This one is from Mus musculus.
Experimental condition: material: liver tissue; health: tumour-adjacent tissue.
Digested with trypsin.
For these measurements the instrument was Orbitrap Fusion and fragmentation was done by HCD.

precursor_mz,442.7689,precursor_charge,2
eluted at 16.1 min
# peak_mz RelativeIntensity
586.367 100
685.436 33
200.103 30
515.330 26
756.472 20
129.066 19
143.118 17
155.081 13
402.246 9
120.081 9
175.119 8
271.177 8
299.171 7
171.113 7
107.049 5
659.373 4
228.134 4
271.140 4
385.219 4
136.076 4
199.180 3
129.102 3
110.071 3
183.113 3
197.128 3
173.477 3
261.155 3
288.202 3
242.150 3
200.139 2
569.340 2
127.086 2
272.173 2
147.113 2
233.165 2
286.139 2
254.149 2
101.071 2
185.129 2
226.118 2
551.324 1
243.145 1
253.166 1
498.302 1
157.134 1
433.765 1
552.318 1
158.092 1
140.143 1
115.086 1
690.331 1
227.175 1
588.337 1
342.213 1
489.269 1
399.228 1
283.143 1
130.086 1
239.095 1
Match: GAAVALNIR
Estimated confidence: 99%
Modified residues: none
Formula: C38H69N13O11
Mass error: -0.8 ppm
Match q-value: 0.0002
Observed mass: 883.523 Da
Identified fragments:
175.119 y1
288.202 y2
402.246 y3
515.330 y4
586.367 y5
685.436 y6
756.472 y7
129.066 b2
200.103 b3
299.171 b4
158.092 y1-NH3
271.177 y2-NH3
385.219 y3-NH3
498.302 y4-NH3
569.340 y5-NH3
101.071 a2
433.765 prec-H2O^2
143.118 internal-AV-CO
157.134 internal-AL-CO
171.113 internal-AV
185.129 internal-AL
200.139 internal-LN-CO
228.134 internal-LN
242.150 internal-AAV